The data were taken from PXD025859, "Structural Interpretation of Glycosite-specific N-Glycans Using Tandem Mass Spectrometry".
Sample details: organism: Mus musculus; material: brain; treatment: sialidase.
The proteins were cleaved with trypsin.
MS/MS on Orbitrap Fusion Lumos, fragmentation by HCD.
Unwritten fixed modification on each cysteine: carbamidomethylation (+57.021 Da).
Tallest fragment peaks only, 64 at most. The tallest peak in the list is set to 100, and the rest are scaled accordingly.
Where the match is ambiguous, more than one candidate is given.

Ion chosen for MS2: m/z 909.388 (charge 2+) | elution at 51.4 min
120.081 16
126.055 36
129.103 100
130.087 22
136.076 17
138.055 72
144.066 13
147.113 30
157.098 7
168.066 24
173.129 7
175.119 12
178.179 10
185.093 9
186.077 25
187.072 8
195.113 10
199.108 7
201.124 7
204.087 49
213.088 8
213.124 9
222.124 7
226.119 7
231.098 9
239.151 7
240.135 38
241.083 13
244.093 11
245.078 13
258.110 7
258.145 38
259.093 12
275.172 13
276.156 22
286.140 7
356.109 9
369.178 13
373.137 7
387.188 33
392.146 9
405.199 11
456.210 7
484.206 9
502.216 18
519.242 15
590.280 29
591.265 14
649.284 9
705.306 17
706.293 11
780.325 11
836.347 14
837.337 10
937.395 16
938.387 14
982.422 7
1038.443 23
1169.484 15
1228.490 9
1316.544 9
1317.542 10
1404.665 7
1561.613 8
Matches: none found
Measured neutral mass: 1816.761 Da